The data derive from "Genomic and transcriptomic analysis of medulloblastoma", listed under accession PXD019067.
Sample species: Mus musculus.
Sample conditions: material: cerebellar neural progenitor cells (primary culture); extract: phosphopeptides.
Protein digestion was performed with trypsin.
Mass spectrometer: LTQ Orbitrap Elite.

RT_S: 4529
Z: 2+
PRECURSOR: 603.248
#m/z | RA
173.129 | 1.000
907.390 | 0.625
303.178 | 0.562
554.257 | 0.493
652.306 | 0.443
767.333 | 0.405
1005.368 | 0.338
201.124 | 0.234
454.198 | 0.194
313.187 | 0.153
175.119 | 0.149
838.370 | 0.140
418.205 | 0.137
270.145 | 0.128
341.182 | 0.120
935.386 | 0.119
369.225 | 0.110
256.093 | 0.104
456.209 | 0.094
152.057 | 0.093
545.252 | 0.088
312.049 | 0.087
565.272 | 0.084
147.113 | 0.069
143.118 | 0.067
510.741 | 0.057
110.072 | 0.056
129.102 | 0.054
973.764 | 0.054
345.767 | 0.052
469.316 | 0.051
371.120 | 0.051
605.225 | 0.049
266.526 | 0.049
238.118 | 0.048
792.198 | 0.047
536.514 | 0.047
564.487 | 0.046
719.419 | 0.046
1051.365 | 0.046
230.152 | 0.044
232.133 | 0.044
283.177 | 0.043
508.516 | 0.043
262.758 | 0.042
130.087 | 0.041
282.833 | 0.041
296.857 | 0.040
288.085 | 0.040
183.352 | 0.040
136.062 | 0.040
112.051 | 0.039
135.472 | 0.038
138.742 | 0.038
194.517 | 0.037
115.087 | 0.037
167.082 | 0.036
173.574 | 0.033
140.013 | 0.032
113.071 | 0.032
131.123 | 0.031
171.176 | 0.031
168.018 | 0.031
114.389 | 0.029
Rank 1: SIS[+79.9663]ADSFDQR [0.99]
Mods: phosphorylation on S3; Share of listed intensity explained: 68%; Source protein: B-cell CLL/lymphoma 9 protein (Bcl9, Q9D219); Species: Mus musculus; Precursor neutral mass: 1204.481 Da; Order taken from the database: S1-I2
Fragment assignments:
175.119: y1
303.178: y2
418.205: y3
565.272: y4
652.306: y5
767.333: y6
838.370: y7
1005.368: y8
201.124: b2
907.390: y8-H3PO4
454.198: y8-H3PO4²⁺
510.741: y9-H3PO4²⁺
270.145: b3-H3PO4
341.182: b4-H3PO4
456.209: b5-H3PO4
173.129: a2
554.257: precursor-H3PO4²⁺